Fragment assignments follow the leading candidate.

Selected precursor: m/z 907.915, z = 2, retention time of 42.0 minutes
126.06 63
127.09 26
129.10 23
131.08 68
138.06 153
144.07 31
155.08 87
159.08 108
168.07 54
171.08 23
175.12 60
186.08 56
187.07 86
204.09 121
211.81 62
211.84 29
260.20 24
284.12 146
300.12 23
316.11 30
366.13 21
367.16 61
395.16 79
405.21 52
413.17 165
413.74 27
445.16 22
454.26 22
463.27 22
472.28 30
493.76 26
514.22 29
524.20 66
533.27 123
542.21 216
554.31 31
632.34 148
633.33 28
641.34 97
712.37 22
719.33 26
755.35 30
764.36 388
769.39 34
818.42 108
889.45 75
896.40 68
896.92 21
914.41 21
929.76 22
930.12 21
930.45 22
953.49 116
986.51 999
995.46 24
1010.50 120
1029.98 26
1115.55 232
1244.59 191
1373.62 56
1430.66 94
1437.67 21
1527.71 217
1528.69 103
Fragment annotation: y1 = 175.12 | y3 = 405.21 | y4 = 533.27 | y5 = 632.34 | y6 = 818.42 | y7 = 889.45 | y8 = 986.51 | y8++ = 493.76 | y9 = 1115.55 | y10 = 1244.59 | y11 = 1373.62 | y12 = 1430.66 | y13 = 1527.71 | y13++ = 764.36 | b2 = 159.08 | y13-H2O++ = 755.35 | b4-H2O = 367.16 | a2 = 131.08 | internal-PG-CO = 127.09 | internal-PG = 155.08 | internal-GE = 187.07 | internal-EPG = 284.12 | internal-GEE = 316.11 | internal-EPGE = 413.17 | internal-GEEE = 445.16 | internal-PGEEE = 542.21
Proposed sequence: SAEPGEEEPAWVQTER (99%)
Molecular formula: C77H115N21O30
Calculated monoisotopic mass: 1813.8119 Da
Cleavages seen: 13 of 15
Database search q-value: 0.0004
Protein match: Reticulocalbin-3 (RCN3, Q96D15)
Position in protein: 231-246
Taxon: Homo sapiens
Observed mass: 1813.815 Da
Specificity: one end was not made by the enzyme
Order not shown by the fragments: S1-A2, T14-E15

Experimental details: Material from Homo sapiens was analysed. Sample details: material: aortic valve leaflet; extract: 4 M guanidine hydrochloride extract (core matrisome), deglycosylated. The protease used was trypsin. Mass spectrometer: Q Exactive HF. Fragmentation method: HCD.